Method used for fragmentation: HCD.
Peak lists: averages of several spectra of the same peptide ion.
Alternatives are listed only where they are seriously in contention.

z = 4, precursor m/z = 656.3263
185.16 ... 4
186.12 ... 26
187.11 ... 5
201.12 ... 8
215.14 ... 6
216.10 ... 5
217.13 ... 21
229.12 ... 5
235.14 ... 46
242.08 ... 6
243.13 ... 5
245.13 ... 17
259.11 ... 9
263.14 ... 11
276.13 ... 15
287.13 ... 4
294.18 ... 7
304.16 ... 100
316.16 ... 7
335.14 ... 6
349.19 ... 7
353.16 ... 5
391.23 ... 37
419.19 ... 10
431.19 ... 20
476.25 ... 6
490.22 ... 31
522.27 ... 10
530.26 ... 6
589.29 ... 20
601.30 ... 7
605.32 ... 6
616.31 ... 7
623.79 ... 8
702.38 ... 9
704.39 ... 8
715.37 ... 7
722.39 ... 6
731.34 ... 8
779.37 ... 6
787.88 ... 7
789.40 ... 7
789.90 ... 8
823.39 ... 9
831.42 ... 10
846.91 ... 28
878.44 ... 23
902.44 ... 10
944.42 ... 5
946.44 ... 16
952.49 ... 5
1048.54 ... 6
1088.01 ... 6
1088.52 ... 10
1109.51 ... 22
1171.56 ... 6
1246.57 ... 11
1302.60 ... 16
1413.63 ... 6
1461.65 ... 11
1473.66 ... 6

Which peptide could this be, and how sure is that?
1) VYGKPFADVAISQHYDELVADER (prob. 99%)

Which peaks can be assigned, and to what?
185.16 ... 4 [unknown]
186.12 ... 26 [internal GK]
187.11 ... 5 [unknown]
201.12 ... 8 [internal IS]
215.14 ... 6 [internal EL-CO]
216.10 ... 5 [internal SQ]
217.13 ... 21 [unknown]
229.12 ... 5 [unknown]
235.14 ... 46 [a2]
242.08 ... 6 [unknown]
243.13 ... 5 [internal EL]
245.13 ... 17 [b2-H2O]
259.11 ... 9 [unknown]
263.14 ... 11 [b2]
276.13 ... 15 [unknown]
287.13 ... 4 [y2-NH3]
294.18 ... 7 [unknown]
304.16 ... 100 [y2]
316.16 ... 7 [internal PFA]
335.14 ... 6 [internal SQH-H2O]
349.19 ... 7 [internal YGK]
353.16 ... 5 [internal SQH]
391.23 ... 37 [unknown]
419.19 ... 10 [y3]
431.19 ... 20 [internal PFAD]
476.25 ... 6 [unknown]
490.22 ... 31 [y4]
522.27 ... 10 [unknown]
530.26 ... 6 [internal PFADV]
589.29 ... 20 [y5]
601.30 ... 7 [internal PFADVA]
605.32 ... 6 [unknown]
616.31 ... 7 [unknown]
623.79 ... 8 [y10^2+]
702.38 ... 9 [y6]
704.39 ... 8 [unknown]
715.37 ... 7 [unknown]
722.39 ... 6 [unknown]
731.34 ... 8 [y12^2+]
779.37 ... 6 [unknown]
787.88 ... 7 [y13^2+]
789.40 ... 7 [unknown]
789.90 ... 8 [unknown]
823.39 ... 9 [y14^2+]
831.42 ... 10 [y7]
846.91 ... 28 [unknown]
878.44 ... 23 [b8]
902.44 ... 10 [unknown]
944.42 ... 5 [unknown]
946.44 ... 16 [y8]
952.49 ... 5 [unknown]
1048.54 ... 6 [b10]
1088.01 ... 6 [y19^2+]
1088.52 ... 10 [y19^2+ 13C]
1109.51 ... 22 [y9]
1171.56 ... 6 [unknown]
1246.57 ... 11 [y10]
1302.60 ... 16 [unknown]
1413.63 ... 6 [unknown]
1461.65 ... 11 [y12]
1473.66 ... 6 [unknown]